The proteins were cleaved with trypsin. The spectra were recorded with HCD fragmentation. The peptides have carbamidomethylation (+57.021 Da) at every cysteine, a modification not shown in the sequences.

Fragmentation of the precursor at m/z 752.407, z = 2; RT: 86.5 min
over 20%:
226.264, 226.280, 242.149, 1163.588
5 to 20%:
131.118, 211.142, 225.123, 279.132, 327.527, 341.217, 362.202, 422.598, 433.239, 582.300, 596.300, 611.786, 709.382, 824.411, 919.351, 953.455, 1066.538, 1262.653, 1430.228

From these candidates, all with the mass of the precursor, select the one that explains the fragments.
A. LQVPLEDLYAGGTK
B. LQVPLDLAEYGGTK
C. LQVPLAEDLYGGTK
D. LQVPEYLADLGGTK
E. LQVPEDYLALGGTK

Option A: LQVPLEDLYAGGTK. b and y ions matched in the spectrum: 12 for A, 8 for B, 8 for C, 7 for D and 7 for E.

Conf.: almost certain
Ion assignments: y4 at 362.202; y5 +A at 433.239; y6 +Y at 596.300; y7 +L at 709.382; y8 +D at 824.411; y9 +E at 953.455; y10 +L at 1066.538; y11 +P at 1163.588; y11++ at 582.300; y12 +V at 1262.653; b2 +LQ at 242.149; b3 +V at 341.217; b2-NH3 at 225.123; internal-PL at 211.142